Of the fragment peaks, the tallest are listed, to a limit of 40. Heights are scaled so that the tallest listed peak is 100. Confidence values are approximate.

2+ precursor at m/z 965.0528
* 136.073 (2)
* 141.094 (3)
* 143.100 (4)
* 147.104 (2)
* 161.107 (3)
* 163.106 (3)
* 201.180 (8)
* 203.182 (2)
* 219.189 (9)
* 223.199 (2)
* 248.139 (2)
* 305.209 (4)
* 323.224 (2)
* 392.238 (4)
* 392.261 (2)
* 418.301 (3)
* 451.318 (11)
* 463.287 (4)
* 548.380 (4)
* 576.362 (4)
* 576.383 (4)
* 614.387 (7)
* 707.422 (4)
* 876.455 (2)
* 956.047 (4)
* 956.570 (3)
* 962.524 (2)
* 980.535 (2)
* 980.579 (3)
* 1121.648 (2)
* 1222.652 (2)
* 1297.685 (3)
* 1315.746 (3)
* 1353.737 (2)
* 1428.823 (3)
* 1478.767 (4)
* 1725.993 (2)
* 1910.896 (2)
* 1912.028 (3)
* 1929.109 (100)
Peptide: [iTRAQ8plex]-SALMTTAYTAYK[iTRAQ8plex] (prob. 99%)
Modified residues: an iTRAQ 8-plex tag on the N-terminus and an iTRAQ 8-plex tag on K12
Elemental formula: C73[13C]14H141N19[15N]2O25S
Theoretical neutral mass: 1928.0539 Da
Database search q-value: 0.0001
Neutral mass: 1928.091 Da
Peak assignments: 136.073 [Y immonium], 392.238 [b1], 451.318 [y1], 463.287 [b2], 548.380 [a3], 576.362 [b3], 614.387 [y2], 956.047 [precursor-H2O²⁺], 962.524 [b7-H2O], 980.535 [b7], 1222.652 [y8], 1297.685 [b10-H2O], 1478.767 [b11]

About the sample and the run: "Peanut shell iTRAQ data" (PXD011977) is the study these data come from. The sample analysed here came from Arachis hypogaea. Proteins were subjected to digestion with trypsin. Mass spectrometer: TripleTOF 5600.